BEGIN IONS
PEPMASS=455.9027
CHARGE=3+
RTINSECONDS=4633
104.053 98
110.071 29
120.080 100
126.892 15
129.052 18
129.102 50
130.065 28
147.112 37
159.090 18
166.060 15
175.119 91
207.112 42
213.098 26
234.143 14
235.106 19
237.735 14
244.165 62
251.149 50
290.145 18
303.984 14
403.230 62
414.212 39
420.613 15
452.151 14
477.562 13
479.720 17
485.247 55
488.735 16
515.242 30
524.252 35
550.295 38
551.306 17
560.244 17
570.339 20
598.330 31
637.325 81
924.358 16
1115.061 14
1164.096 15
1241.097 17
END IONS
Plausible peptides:
#1 LHYALMSFLDR (almost certain, 99%)
Modifications: none
Formula: C63H96N16O16S
Theoretical neutral mass: 1364.6911 Da
Intensity explained: 59%
From protein: Putative restriction endonuclease domain-containing protein (NITMOv2_3269, A0A0K2GFC9)
Organism: Nitrospira moscoviensis
Observed mass: 1364.686 Da
Order not shown by the fragments: L1-H2
Matched peaks:
ion	m/z
y1	175.119
y2	290.145
y3	403.230
y4	550.295
y5	637.325
b2	251.149
b3	414.212
b4	485.247
b5	598.330
a5	570.339
internal-YA-CO	207.112
internal-YA	235.106
imm(M)	104.053
imm(H)	110.071
imm(F)	120.080

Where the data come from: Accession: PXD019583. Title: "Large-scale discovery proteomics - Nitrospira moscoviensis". The sample was taken from Nitrospira moscoviensis. Deep discovery proteomics of the nitrite-oxidizing bacterium Nitrospira moscoviensis grown on nitrite in a membrane bioreactor, to confirm expression of a genome-scale metabolic model. A soluble/whole-cell protein digest was split into 8 high pH reversed-phase fractions, and a membrane protein fraction was digested with five protease schemes; each was injected in duplicate. Conditions of this sample: run type: fraction series; strain: M-1; genome: NZ_CP011801.1; material: cells; medium: NOB mineral salts medium with nitrite; setting: membrane bioreactor, steady state; extract: soluble protein fraction, high pH reversed-phase fractionated; fraction: high pH fraction 7. The peptides come from proteins digested with trypsin. Instrument | Q Exactive.